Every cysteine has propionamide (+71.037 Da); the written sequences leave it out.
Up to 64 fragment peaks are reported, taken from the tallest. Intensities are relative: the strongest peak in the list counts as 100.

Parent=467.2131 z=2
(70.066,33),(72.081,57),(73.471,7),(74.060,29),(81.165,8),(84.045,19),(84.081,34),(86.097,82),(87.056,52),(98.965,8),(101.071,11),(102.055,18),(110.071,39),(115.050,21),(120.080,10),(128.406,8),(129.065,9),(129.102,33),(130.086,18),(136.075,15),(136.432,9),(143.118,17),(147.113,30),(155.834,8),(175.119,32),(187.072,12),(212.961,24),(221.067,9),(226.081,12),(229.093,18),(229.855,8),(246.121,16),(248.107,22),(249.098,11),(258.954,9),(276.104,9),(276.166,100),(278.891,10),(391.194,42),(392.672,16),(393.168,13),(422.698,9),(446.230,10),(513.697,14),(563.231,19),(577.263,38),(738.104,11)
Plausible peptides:
- GGNQWDTR | 99%
Molecular formula: C38H56N14O14
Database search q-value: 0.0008
Protein: Band 4.1-like protein 5 (EPB41L5, Q58CU2)
Position in protein: 454-461
Taxon: Bos taurus
Measured neutral mass: 932.412 Da
Peak assignments:
* 74.060 = imm T
* 84.045 = imm Q-NH3
* 87.056 = a2
* 101.071 = imm Q
* 115.050 = b2
* 175.119 = y1
* 229.093 = b3
* 276.166 = y2
* 391.194 = y3

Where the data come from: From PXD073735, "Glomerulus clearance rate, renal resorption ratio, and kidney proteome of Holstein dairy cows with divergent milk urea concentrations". Sample: Bos taurus. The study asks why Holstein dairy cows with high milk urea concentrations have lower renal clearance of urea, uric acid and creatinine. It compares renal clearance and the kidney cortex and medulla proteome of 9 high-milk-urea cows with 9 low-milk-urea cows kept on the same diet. The sample: strain: German Holstein; material: kidney cortex and medulla; medium: total mixed ration, 15% crude protein. Peptides were generated by digestion with trypsin. For these measurements the instrument was Q Exactive HF.